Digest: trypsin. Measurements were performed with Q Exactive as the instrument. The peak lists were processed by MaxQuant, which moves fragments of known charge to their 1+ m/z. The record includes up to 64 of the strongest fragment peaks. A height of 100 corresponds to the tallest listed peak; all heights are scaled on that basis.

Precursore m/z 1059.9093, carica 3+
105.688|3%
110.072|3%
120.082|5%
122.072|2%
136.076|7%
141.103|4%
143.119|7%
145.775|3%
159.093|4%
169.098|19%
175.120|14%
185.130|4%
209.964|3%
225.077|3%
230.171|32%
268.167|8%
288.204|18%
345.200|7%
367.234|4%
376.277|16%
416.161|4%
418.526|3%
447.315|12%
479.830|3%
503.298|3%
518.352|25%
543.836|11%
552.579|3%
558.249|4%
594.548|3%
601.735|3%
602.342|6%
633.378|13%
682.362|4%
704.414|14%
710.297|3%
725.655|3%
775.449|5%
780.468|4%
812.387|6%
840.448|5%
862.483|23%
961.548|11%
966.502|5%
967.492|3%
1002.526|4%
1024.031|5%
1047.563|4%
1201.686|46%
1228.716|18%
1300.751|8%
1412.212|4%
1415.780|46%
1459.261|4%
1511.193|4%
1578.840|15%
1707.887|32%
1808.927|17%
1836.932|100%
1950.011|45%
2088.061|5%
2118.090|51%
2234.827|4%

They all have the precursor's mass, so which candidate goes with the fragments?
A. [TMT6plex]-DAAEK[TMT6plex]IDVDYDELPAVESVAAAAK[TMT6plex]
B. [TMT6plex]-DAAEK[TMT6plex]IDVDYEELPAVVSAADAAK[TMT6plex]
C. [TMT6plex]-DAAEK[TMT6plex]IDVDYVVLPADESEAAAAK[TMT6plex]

Chosen: B ([TMT6plex]-DAAEK[TMT6plex]IDVDYEELPAVVSAADAAK[TMT6plex]).

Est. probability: 99%
Ions assigned: imm(Y) 136.076, internal PA-CO 141.103, internal PA 169.098, cleaved tag 230.171, internal PAV 268.167, b1 345.200, internal PAVV 367.234, y1 376.277, y2 447.315, y3 518.352, b6++ 543.836, y4 633.378, y5 704.414, y6 775.449, y7 862.483, y8 961.548, b13-H2O++ 966.502, b14++ 1024.031, b7 1201.686, y11 1228.716, b8 1300.751, b9 1415.780, b10 1578.840, b11 1707.887, a12 1808.927, b12 1836.932, b13 1950.011, b15 2118.090